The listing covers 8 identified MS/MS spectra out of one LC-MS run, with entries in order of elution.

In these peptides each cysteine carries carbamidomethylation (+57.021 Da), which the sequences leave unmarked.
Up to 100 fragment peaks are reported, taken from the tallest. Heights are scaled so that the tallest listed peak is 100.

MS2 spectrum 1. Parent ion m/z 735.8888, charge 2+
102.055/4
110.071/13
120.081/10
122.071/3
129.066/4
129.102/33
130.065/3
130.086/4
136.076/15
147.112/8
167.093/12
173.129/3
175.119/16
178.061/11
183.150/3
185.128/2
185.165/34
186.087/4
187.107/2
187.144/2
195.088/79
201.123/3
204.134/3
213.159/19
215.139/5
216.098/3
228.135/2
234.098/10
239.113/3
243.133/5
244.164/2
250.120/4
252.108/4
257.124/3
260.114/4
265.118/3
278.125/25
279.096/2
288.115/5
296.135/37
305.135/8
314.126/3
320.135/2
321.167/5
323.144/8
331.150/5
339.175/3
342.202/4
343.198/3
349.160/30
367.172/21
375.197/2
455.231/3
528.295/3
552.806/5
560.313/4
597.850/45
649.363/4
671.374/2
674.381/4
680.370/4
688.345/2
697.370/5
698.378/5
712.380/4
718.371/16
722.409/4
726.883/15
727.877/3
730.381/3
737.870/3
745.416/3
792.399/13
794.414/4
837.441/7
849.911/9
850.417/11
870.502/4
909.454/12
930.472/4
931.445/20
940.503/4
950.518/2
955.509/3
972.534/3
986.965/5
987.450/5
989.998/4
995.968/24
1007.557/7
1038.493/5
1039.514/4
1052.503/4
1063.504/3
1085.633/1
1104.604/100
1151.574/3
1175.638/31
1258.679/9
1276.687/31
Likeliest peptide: GHTAPGLYSVLAER
How sure: near certain
Next best: none close
Peak annotations:
1104.604: y10
195.088: b2
296.135: b3
185.165: internal-VL-CO
1276.687: y12
1175.638: y11
349.160: b4-H2O
278.125: b3-H2O
367.172: b4
213.159: internal-VL
175.119: y1
726.883: parent-H2O^2+
136.076: immonium Y
110.071: immonium H
167.093: a2
1258.679: y12-H2O
837.441: y7
1007.557: y9
552.806: y10^2+
698.378: y13-H2O^2+
674.381: y6
102.055: immonium E
339.175: a4
239.113: internal-HT
185.128: internal-LA
375.197: y3
187.107: internal-SV

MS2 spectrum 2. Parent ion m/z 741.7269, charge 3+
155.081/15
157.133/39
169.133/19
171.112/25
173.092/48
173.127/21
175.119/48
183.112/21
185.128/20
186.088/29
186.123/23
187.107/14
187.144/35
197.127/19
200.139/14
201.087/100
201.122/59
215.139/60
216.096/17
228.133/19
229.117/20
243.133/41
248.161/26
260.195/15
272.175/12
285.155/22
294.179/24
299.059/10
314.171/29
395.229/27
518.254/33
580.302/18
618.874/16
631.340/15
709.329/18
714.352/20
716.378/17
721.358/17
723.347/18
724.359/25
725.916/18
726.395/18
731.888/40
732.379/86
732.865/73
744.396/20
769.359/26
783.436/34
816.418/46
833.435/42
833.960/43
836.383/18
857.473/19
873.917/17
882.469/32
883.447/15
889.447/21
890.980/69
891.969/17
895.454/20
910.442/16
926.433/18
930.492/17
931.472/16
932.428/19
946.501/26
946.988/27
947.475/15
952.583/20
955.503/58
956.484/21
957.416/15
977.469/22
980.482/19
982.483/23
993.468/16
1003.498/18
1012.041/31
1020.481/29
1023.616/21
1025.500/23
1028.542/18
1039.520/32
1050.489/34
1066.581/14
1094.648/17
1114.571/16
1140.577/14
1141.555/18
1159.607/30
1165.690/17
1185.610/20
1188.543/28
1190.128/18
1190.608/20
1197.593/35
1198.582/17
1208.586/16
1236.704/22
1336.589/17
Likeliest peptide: AELENTDDVAAAAHLGTVIGKK
How sure: near certain
Next best: none close
Peak annotations:
201.087: b2
890.980: y18^2+
955.503: y19^2+
173.092: a2
833.960: y17^2+
783.436: y16^2+
882.469: y18-NH3^2+
1012.041: y20^2+
314.171: b3
946.988: y19-NH3^2+
946.501: y19-H2O^2+
285.155: internal-AAAA
1023.616: y10
952.583: y9
725.916: y15^2+
1165.690: y12
618.874: y13^2+

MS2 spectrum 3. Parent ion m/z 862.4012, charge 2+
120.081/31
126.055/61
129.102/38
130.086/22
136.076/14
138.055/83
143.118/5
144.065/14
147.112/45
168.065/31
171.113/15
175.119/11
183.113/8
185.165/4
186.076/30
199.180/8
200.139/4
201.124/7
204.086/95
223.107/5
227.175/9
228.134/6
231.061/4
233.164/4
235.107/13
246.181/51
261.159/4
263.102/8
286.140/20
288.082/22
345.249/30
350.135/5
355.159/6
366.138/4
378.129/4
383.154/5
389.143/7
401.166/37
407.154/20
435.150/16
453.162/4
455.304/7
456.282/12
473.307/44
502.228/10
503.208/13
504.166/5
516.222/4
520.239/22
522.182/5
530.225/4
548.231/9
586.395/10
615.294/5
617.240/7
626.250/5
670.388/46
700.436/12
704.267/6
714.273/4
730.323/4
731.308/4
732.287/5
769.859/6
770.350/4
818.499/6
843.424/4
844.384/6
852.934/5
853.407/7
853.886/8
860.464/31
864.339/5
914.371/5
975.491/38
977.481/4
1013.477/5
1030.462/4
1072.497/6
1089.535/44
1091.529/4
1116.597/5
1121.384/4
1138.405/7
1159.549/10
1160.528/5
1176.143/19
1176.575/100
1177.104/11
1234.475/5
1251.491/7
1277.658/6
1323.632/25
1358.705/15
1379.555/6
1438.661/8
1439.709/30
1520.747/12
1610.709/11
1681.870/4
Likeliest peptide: IGDDFSNDCNIQVVK
How sure: near certain
Next best: none close
Peak annotations:
1176.575: y10
246.181: y2
147.112: y1
1089.535: y9
473.307: y4
975.491: y8
129.102: y1-H2O
401.166: b4
860.464: y7
120.081: immonium F
345.249: y3
1323.632: y11
288.082: internal-GDD
520.239: a5
130.086: y1-NH3
286.140: b3
435.150: internal-GDDF
171.113: b2
235.107: internal-FS
456.282: y4-NH3
700.436: y6
1610.709: y14
586.395: y5
1159.549: y10-NH3
548.231: b5
1438.661: y12
263.102: internal-DF
853.886: parent-NH3^2+
1138.405: b10
1251.491: b11
228.134: internal-NI
1379.555: b12
864.339: b8
383.154: b4-H2O
1234.475: b11-NH3
350.135: internal-DFS
143.118: a2
732.287: b7-NH3
1121.384: b10-NH3
200.139: internal-NI-CO
378.129: internal-DDF
530.225: b5-H2O
231.061: internal-DD
516.222: internal-CNIQ

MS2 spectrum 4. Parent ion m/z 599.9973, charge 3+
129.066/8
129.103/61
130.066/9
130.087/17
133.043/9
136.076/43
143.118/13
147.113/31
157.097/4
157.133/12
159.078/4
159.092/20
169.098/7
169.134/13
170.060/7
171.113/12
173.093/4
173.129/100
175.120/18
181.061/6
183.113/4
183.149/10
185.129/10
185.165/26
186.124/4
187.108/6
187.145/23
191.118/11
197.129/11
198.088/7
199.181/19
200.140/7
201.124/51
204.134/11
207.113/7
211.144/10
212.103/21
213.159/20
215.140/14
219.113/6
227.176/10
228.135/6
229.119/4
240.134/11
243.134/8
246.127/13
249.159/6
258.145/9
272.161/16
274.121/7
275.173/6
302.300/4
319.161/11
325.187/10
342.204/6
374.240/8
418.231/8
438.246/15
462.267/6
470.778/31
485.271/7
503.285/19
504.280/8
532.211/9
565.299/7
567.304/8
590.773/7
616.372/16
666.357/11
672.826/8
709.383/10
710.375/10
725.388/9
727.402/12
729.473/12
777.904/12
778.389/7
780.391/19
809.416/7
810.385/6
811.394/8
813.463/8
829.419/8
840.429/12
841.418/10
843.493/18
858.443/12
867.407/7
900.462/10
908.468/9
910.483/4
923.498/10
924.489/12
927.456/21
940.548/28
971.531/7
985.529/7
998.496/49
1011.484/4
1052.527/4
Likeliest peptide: QKEVLEMPNLIEVQK
How sure: near certain
Next best: none close
Peak annotations:
129.103: y1-H2O
147.113: y1
470.778: y8^2+
940.548: y8
503.285: y4
843.493: y7
130.087: y1-NH3
616.372: y5
840.429: b7-H2O
727.402: b6
858.443: b7
240.134: b2-NH3
325.187: internal-PNL
841.418: b7-NH3
710.375: b6-NH3
709.383: b6-H2O
258.145: y2-NH3
374.240: y3
485.271: b4
275.173: y2
342.204: internal-EVL
462.267: y8-NH3^2+

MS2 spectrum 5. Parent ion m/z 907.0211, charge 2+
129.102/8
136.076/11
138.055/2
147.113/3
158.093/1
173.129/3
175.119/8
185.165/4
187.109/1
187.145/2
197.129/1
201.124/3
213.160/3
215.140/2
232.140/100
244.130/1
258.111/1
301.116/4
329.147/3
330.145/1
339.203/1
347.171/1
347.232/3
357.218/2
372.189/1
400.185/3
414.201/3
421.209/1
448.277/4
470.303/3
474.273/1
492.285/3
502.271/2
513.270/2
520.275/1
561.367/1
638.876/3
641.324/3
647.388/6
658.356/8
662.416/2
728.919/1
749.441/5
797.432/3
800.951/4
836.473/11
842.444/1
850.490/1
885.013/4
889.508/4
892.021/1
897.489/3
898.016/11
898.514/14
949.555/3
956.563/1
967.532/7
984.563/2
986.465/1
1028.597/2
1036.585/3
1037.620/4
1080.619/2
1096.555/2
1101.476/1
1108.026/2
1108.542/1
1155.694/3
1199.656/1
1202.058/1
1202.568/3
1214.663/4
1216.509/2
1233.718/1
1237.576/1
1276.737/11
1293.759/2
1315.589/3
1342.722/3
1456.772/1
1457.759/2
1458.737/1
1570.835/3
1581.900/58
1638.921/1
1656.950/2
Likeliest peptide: LVGSYPVIGIRPTIDGR
How sure: near certain
Next best: none close
Peak annotations:
232.140: y2
1581.900: b15
898.514: parent-NH3^2+
898.016: parent-H2O^2+
136.076: immonium Y
1276.737: y12-NH3
175.119: y1
658.356: y6
967.532: y9-NH3
647.388: y12^2+
800.951: y15^2+
185.165: a2
638.876: y12-NH3^2+
1155.694: b11
797.432: y7-NH3
213.160: b2
492.285: a5
641.324: y6-NH3
187.145: internal-TI-CO
502.271: b5-H2O
1080.619: y10-NH3
984.563: y9
357.218: b4
215.140: internal-TI
1293.759: y12
520.275: b5
158.093: y1-NH3
244.130: internal-VGS
728.919: y13^2+
197.129: internal-PV
1638.921: b16
339.203: b4-H2O
850.490: y16^2+
347.171: y3
330.145: y3-NH3

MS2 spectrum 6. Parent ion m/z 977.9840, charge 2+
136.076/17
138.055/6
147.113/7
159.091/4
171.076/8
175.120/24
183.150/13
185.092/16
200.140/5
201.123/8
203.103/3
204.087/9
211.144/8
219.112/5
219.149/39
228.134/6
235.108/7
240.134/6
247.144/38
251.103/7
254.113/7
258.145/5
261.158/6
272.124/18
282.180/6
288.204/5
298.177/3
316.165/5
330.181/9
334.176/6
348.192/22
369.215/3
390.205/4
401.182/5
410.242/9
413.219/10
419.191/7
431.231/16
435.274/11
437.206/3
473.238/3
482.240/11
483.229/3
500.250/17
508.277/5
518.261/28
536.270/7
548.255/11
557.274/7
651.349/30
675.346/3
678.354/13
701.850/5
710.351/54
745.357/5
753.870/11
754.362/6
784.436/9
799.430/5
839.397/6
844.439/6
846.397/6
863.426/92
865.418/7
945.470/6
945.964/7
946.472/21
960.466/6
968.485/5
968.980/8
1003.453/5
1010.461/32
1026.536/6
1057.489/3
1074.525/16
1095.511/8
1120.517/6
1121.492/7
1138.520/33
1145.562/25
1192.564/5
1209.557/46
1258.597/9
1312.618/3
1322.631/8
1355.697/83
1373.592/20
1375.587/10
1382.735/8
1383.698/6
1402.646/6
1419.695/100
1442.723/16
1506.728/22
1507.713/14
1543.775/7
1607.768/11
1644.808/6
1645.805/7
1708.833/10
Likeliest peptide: FVTTSPIAQM[Oxidation]PDSEFIR
How sure: near certain
Next best: none close
Peak annotations:
1419.695: y12
863.426: y7
1355.697: y12-CH4SO
710.351: y12^2+
1209.557: y10
219.149: a2
247.144: b2
1138.520: y9
1010.461: y8
651.349: y5
518.261: b5-H2O
1145.562: y10-CH4SO
175.120: y1
1506.728: y13
348.192: b3
185.092: internal-SP
1074.525: b10-H2O
1442.723: y13-CH4SO
431.231: b4-H2O
678.354: y12-CH4SO^2+
183.150: internal-PI-CO
1607.768: y14
753.870: y13^2+
435.274: y3
1708.833: y15
410.242: internal-PIAQ
330.181: b3-H2O
968.980: parent-H2O^2+
201.123: internal-VT
1322.631: y11
211.144: internal-PI
536.270: b5
1121.492: y9-NH3
557.274: internal-PIAQM[Oxidation]
1543.775: y14-CH4SO
846.397: y7-NH3
282.180: internal-PIA
261.158: internal-FI
1120.517: y9-H2O
745.357: y13-NH3^2+
508.277: a5
288.204: y2
799.430: b8-H2O
390.205: internal-EFI
369.215: internal-SPIA
298.177: internal-SPI
203.103: internal-TT

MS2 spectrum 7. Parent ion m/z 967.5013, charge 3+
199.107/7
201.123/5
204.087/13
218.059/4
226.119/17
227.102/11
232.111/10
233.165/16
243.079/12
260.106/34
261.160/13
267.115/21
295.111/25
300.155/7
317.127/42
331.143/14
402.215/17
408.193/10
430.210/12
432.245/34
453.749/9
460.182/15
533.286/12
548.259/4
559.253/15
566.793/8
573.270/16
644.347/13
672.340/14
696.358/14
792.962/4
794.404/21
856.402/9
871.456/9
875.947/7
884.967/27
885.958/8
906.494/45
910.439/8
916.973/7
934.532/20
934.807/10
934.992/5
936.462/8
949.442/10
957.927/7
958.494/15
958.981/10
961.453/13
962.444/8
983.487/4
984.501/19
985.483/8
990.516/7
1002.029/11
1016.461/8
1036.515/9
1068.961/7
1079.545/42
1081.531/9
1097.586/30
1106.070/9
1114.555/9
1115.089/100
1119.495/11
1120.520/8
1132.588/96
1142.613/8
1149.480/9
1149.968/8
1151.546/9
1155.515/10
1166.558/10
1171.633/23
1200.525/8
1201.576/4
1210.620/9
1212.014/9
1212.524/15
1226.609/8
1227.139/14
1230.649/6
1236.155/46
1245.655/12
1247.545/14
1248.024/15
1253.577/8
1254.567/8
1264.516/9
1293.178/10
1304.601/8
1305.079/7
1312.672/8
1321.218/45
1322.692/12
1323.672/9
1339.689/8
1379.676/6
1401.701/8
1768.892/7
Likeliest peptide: VCGIELPEGLKESDKLPEPIYTPSTK
How sure: near certain
Next best: none close
Peak annotations:
1115.089: y20^2+
1132.588: y10
1236.155: y22^2+
1321.218: y24^2+
906.494: y8
317.127: b3
260.106: b2
432.245: y4
884.967: b16^2+
1171.633: y21^2+
402.215: a4
460.182: internal-CGIE
559.253: b5
672.340: b6
331.143: internal-CGI
1227.139: y22-H2O^2+
696.358: y6
644.347: a6
533.286: y5
1245.655: y11
430.210: b4
227.102: internal-PE
1002.029: y18^2+
232.111: a2
1106.070: y20-H2O^2+
453.749: y8^2+
566.793: y10^2+
1226.609: b22-NH3^2+
1312.672: y24-NH3^2+
1768.892: b16
875.947: b16-H2O^2+
916.973: y16^2+
199.107: internal-TP
300.155: internal-GIE
218.059: internal-CG

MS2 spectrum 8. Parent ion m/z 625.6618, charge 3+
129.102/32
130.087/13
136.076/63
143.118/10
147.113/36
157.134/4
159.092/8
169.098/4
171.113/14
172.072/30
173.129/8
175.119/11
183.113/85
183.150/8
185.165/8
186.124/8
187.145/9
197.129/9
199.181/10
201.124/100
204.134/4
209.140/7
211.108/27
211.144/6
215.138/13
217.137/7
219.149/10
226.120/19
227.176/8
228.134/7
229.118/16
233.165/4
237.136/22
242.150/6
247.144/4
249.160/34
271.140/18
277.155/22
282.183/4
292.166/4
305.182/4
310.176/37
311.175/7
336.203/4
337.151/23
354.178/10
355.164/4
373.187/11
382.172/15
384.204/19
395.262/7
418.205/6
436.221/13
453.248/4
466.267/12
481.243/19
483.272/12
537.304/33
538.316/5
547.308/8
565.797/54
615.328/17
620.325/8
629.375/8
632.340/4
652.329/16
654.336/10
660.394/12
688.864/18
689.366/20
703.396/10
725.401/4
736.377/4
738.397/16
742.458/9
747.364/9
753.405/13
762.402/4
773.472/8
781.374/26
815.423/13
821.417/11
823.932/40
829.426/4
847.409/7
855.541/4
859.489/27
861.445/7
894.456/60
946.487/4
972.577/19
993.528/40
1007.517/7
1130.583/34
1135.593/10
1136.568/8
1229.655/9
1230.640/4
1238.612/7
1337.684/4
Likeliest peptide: EVGNVFVHVLEDAGVYK
How sure: near certain
Next best: none close
Peak annotations:
201.124: a2
136.076: immonium Y
894.456: y8
565.797: y10^2+
823.932: y15^2+
993.528: y9
310.176: y2
147.113: y1
1130.583: y10
537.304: y5
129.102: y1-H2O
172.072: internal-GN
211.108: b2-H2O
781.374: y7
237.136: internal-VH
689.366: y12^2+ iso1
481.243: b5-H2O
384.204: internal-FVH
688.864: y12^2+
271.140: internal-VGN
615.328: y11^2+
652.329: y6
229.118: b2
738.397: y13^2+
382.172: b4-H2O
130.087: y1-NH3
815.423: y15-NH3^2+
483.272: internal-VFVH
466.267: y4
219.149: internal-VF-CO
1229.655: y11
209.140: internal-VH-CO
228.134: internal-AGV
336.203: internal-VHV
292.166: y2-H2O
247.144: internal-VF

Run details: The peptides result from digestion with trypsin.